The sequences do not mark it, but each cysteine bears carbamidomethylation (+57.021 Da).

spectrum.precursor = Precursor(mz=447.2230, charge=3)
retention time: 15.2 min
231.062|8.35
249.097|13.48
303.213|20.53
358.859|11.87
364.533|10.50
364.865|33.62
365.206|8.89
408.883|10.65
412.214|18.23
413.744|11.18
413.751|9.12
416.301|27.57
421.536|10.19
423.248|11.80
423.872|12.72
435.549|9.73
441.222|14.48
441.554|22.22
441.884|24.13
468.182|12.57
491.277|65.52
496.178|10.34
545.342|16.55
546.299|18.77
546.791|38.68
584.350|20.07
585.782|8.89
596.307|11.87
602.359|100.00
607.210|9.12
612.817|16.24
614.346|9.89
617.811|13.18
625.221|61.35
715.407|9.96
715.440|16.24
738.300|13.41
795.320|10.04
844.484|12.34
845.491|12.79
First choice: DDQHELGELKR, 99%
Calculated monoisotopic mass: 1338.6528 Da
Mass error: -4.2 ppm
Intensity explained: 74%
Bonds covered: 9 of 10
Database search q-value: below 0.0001
Measured neutral mass: 1338.647 Da
Peak identities: 303.213 y2; 416.301 y3; 545.342 y4; 602.359 y5; 715.440 y6; 844.484 y7; 491.277 y8(2+); 612.817 y10(2+); 408.883 y10(3+); 231.062 b2; 496.178 b4; 625.221 b5; 738.300 b6; 795.320 b7; 584.350 y5-H2O; 413.744 y7-H2O(2+); 546.299 y9-H2O(2+); 546.791 y9-NH3(2+); 607.210 b5-H2O; 468.182 a4; 441.222 precursor-H2O(3+); 441.554 precursor-NH3(3+); 441.884 precursor-NH3(3+)+i; 845.491 y7+i

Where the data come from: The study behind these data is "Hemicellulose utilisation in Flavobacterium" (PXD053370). The sample under study is from Flavobacterium sp. F52. Experimental condition: strain: DSM2064 (UW101); material: whole cells; medium: minimal A medium with xyloglucan. Protease: trypsin. Instrument of acquisition: Orbitrap Fusion.